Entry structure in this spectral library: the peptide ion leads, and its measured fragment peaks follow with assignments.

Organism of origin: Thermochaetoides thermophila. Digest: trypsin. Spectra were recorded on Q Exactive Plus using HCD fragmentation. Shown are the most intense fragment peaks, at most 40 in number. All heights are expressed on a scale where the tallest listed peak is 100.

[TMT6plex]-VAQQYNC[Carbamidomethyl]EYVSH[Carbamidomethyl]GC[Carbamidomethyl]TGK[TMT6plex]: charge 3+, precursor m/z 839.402
```
> 136.075 | 18 [imm. Y]
> 167.092 | 43
> 173.465 | 14
> 230.169 | 26 [cleaved tag]
> 282.119 | 7 [internal SH[Carbamidomethyl]]
> 301.242 | 10 [a(1)+]
> 329.237 | 16 [b(1)+]
> 400.275 | 13 [b(2)+]
> 433.295 | 15 [y(2)+]
> 473.241 | 31 [y(6)++]
> 502.264 | 6
> 516.757 | 30 [y(7)++]
> 528.332 | 16 [b(3)+]
> 534.344 | 15 [y(3)+]
> 547.267 | 13
> 566.289 | 11 [y(8)++]
> 647.823 | 8 [y(9)++]
> 656.392 | 28 [b(4)+]
> 694.375 | 24 [y(4)+]
> 751.395 | 100 [y(5)+]
> 819.455 | 21 [b(5)+]
> 833.399 | 12 [precursor-H2O+++]
> 849.381 | 7 [y(12)++]
> 869.410 | 11
> 874.405 | 6 [b(12)-H2O++]
> 874.906 | 7 [b(12)-H2O++ 13C]
> 933.495 | 19 [b(6)+]
> 945.472 | 29 [y(6)+]
> 1032.508 | 46 [y(7)+]
> 1093.529 | 9 [b(7)+]
> 1094.493 | 9 [y(16)++]
> 1131.573 | 13 [y(8)+]
> 1144.524 | 6
> 1171.528 | 8
> 1180.039 | 27
> 1222.570 | 29 [b(8)+]
> 1385.634 | 17 [b(9)+]
> 1484.704 | 14 [b(10)+]
> 1553.723 | 7 [b(11)-H2O+]
> 1571.739 | 11 [b(11)+]
```
Estimated confidence: fairly high, 90%

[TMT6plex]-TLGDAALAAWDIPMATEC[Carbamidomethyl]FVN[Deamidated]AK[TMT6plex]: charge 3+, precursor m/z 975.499
```
> 120.080 | 24 [imm. F]
> 159.091 | 92 [imm. W]
> 173.462 | 23
> 173.472 | 30
> 175.118 | 16
> 230.170 | 41 [cleaved tag]
> 300.137 | 15 [internal PMA]
> 302.113 | 17 [internal WD]
> 369.223 | 37
> 376.274 | 56 [y(1)+]
> 436.257 | 44
> 447.311 | 98 [y(2)+]
> 471.776 | 27
> 562.338 | 81 [y(3)+]
> 616.350 | 17 [b(4)+]
> 661.407 | 34 [y(4)+]
> 682.325 | 14
> 687.387 | 16 [b(5)+]
> 749.364 | 22 [y(11)++]
> 758.423 | 100 [b(6)+]
> 782.423 | 14
> 808.476 | 19 [y(5)+]
> 829.390 | 33
> 871.506 | 57 [b(7)+]
> 928.459 | 16
> 939.200 | 25
> 942.544 | 53 [b(8)+]
> 968.508 | 22 [y(6)+]
> 1013.581 | 85 [b(9)+]
> 1057.500 | 73
> 1097.544 | 17 [y(7)+]
> 1142.595 | 20
> 1198.591 | 21 [y(8)+]
> 1243.575 | 28
> 1314.688 | 77 [b(11)+]
> 1356.677 | 22
> 1427.768 | 31 [b(12)+]
> 1497.724 | 52 [y(11)+]
> 1566.797 | 27
> 1567.805 | 39
```
Estimated confidence: high, 99%